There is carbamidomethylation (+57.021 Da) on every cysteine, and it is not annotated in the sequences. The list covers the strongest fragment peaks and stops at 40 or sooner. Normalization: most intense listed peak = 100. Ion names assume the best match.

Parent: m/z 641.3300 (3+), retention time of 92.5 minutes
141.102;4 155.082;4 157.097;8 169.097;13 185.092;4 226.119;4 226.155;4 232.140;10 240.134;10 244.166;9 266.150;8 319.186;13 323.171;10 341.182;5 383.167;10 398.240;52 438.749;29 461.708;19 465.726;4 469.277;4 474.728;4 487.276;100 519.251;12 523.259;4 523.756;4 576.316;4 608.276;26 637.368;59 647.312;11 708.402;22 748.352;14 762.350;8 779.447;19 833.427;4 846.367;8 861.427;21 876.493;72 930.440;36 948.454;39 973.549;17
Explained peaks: 244.166 y2 +PK, 398.240 y4 +PG, 469.277 y5 +A, 637.368 y7 +PA, 319.186 y7++, 708.402 y8 +A, 779.447 y9 +A, 876.493 y10 +P, 438.749 y10++, 973.549 y11 +P, 487.276 y11++, 383.167 b4, 608.276 b6 +PQ, 762.350 b8 +PG, 861.427 b9 +V, 948.454 b10 +S, 474.728 b10++, 523.259 b11++ +P, 226.155 y2-H2O, 930.440 b10-H2O, 465.726 b10-H2O++, 833.427 a9, 141.102 internal PA-CO, 155.082 internal PG, 157.097 internal GV, 169.097 internal PA, 185.092 internal SP, 226.119 internal PQ, 240.134 internal PAA, 266.150 internal PPA, 323.171 internal PQP, 341.182 internal PGVS, 523.756 b11++ isotope
Interpretation: GSTHPQPGVSPPAAPAAPGPK at M+1 (prob. 0.90)
Modifications: none | Elemental formula: C85H133N25O26 | Taxon: Homo sapiens

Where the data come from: The origin of the sample is Homo sapiens. Conditions of this sample: strain: U2OS; material: whole cell lysate; method: SILAC (light vs heavy arginine), Q Exactive Top10 DDA. Digestion: trypsin. Fragmentation method: HCD.